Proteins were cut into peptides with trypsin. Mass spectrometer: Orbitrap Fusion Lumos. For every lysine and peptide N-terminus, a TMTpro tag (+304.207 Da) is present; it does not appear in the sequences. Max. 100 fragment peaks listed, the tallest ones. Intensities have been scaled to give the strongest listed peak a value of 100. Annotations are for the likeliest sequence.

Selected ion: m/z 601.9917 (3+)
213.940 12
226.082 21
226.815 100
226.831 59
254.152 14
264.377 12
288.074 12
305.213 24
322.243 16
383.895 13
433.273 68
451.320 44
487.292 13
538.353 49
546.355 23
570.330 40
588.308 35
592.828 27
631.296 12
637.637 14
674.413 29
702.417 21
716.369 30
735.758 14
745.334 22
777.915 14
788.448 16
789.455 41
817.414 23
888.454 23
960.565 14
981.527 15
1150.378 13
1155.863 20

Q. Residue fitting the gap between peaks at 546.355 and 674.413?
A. The gap comes to 128.058. The residue that fits is glutamine (Q), residue mass 128.059.

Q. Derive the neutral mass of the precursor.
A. 1802.953 Da, i.e. (m/z − 1.00728) × 3.

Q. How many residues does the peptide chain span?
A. Its length is 13 residues.

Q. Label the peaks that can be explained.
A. b(1) at 433.273 | y(5) at 588.308 | y(6) at 716.369 | b(3) at 674.413 | whole tag at 305.213 | b(2) at 546.355 | y(8) at 888.454 | y(7) at 817.414

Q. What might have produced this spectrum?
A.
1) QLQQNATQAEVNR, probability 99%